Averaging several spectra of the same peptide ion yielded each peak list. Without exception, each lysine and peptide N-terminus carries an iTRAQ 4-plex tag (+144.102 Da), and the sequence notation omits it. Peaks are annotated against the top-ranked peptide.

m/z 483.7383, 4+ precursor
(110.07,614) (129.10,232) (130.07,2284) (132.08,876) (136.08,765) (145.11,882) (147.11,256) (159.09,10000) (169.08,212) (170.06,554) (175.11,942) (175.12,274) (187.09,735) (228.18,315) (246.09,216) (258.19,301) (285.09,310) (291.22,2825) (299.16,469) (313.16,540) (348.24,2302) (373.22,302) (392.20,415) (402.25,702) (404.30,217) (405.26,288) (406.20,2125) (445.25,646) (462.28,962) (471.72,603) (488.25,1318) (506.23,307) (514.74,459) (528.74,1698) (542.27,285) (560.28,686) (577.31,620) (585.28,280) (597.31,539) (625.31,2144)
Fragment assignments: 159.09 Imm-W, 291.22 y1+, 348.24 y2+, 625.31 b4+, 406.20 b5++, 528.74 b7++, 488.25 b3+, 462.28 y3+, 145.11 whole tag, 560.28 y4-NH3+, 577.31 y4+, 110.07 Imm-H, 471.72 b6++, 313.16 b4++, 597.31 a4+, 373.22 b2+, 585.28 b8++, 246.09 int. MN
Interpretation: VEDHWMNLWDNGK
Chance of being right: 99%
Molecular formula: C81[13C]6H126N22[15N]2O24S
Cleavages seen: 11 of 12
Protein: Serine-repeat antigen protein 5 (SERA5, Q9TY95)
Protein positions: 675-687
Residues the ladder does not order: V1-E2

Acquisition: Material from Plasmodium falciparum was analysed. Ions fragmented via HCD.